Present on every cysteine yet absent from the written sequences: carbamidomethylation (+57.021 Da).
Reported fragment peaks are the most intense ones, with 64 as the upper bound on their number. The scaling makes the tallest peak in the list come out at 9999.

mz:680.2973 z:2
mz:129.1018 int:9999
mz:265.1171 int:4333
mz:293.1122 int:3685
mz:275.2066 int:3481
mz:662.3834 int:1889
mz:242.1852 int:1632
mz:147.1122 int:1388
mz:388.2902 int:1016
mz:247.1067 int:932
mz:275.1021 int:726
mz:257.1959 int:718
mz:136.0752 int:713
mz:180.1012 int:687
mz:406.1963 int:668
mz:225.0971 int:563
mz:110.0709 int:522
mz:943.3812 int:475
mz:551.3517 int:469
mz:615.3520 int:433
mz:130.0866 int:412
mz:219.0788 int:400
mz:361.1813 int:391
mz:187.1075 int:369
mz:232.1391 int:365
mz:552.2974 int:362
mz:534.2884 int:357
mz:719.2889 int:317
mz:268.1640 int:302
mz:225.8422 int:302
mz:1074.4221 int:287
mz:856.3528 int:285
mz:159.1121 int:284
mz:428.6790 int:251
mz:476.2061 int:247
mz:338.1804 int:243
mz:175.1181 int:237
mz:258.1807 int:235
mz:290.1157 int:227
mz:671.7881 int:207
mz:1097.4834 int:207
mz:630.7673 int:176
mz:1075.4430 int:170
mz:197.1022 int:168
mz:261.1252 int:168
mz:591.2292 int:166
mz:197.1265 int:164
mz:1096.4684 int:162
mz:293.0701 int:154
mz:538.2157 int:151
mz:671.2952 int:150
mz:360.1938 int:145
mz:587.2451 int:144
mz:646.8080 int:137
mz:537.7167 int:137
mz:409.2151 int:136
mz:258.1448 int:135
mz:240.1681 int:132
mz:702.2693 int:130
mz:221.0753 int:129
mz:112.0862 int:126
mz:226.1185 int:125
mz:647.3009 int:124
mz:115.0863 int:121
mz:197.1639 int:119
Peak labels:
110.07 H immonium
112.09 R-NH3 immonium
159.11 a2
175.12 y1
187.11 b2
232.14 y2
258.18 a3
268.16 b3-H2O
361.18 y3
428.68 y7 2+
476.21 y4
537.72 y9 2+
538.22 y9 2+ isotope
587.25 y10 2+
591.23 y5
630.77 y11 2+
671.30 precursor-H2O 2+
671.79 precursor-NH3 2+
702.27 y6-NH3
719.29 y6
856.35 y7
943.38 y8
1074.42 y9
Top hit: VSVMSHQDDEGR [0.90]
Share of listed intensity explained: 14%; Protein match: Protein polybromo-1 (PBRM1, Q86U86); Protein positions: 787-798; Residues the ladder does not order: none

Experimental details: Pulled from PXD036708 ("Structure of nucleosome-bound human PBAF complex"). The specimen is from Homo sapiens. Recorded for this sample: strain: Expi293F; material: purified recombinant PBAF complex bound to acetylated nucleosome; treatment: DSS cross-linking with ADP-BeF3. Enzyme used for proteolysis: trypsin. Precursors were fragmented using HCD; instrument: Q Exactive.